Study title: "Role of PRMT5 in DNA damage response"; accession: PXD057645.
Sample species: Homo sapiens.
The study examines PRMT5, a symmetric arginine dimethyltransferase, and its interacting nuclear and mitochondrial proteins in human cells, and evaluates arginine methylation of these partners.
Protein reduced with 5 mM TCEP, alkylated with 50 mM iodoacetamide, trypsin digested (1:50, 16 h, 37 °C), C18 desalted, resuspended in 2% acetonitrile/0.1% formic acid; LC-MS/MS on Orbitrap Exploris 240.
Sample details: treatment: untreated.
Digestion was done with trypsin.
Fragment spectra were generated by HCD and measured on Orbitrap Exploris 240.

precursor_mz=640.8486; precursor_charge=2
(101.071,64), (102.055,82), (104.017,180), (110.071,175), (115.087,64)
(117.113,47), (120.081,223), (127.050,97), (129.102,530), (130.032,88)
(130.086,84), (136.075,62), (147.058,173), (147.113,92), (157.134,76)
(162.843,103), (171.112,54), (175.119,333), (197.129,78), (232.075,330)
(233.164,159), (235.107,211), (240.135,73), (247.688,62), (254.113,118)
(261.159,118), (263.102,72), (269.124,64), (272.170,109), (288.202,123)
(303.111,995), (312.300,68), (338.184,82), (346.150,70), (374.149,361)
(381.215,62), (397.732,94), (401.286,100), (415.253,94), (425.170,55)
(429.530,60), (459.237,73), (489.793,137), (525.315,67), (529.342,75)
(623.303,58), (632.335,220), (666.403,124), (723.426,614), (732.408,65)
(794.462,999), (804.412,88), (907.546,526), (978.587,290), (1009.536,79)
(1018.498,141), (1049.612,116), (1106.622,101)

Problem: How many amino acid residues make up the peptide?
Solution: The peptide has 12 residues.

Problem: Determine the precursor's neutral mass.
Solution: 1279.683 Da, from (m/z − 1.00728) × 2.

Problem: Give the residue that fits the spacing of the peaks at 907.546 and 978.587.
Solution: Subtraction gives 71.041, which matches the residue mass of alanine (A) (71.037).

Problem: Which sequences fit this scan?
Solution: {"C(+71.04)GAALAGHQLIR": 0.90}

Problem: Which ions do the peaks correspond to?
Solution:
mz,ion
175.12,y1
288.20,y2
401.29,y3
529.34,y4
666.40,y5
723.43,y6
794.46,y7
397.73,y7 2+
907.55,y8
978.59,y9
489.79,y9 2+
1049.61,y10
525.32,y10 2+
1106.62,y11
232.08,b2
303.11,b3
374.15,b4
147.06,a1
632.34,p-NH3 2+
101.07,imm Q
110.07,imm H

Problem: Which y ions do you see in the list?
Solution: y1, y2, y3, y4, y5, y6, y7, y8, y9, y10 and y11.

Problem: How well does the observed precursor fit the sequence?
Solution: The expected m/z is 640.8482, making the error +0.6 ppm.